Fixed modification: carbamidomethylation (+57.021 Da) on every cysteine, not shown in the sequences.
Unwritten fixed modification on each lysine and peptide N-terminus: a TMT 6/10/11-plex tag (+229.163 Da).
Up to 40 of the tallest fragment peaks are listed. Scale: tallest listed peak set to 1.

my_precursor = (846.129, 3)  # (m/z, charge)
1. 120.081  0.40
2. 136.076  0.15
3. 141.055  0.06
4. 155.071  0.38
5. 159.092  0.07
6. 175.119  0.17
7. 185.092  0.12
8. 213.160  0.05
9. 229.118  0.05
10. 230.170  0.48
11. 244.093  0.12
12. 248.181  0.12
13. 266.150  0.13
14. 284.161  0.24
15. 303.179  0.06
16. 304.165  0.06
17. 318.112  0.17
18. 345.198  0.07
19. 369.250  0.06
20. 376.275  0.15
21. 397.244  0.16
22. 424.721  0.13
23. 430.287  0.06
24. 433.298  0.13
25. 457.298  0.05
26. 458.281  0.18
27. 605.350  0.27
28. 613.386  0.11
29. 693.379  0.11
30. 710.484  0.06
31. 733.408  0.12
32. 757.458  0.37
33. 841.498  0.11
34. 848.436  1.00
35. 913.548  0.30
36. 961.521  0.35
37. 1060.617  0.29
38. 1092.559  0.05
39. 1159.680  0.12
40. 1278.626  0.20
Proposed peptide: DLFQDLMADVVFGVPSVIVSR (99%)
Modified residues: only the fixed ones
Intensity explained: 76%
Bonds covered: 13 of 20
Species: Mus musculus
Precursor neutral mass: 2535.365 Da
Marked peaks:
ion	m/z
F immonium	120.081
y1	175.119
PS internal	185.092
VI internal	213.160
DL internal	229.118
intact tag	230.170
QD internal	244.093
VPS-H2O internal	266.150
VPS internal	284.161
VFG internal	304.165
MAD internal	318.112
b1	345.198
PSVI internal	397.244
a2	430.287
b2	458.281
b3	605.350
b4	733.408
y7	757.458
b5	848.436
y9	913.548
b6	961.521
y10	1060.617
b7	1092.559
y11	1159.680
b9	1278.626

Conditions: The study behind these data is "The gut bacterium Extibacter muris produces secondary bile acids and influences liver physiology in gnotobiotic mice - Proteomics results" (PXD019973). This sample is of Mus musculus origin. Conditions of this sample: material: liver. Proteolysis was carried out with trypsin. These spectra were measured on Q Exactive HF.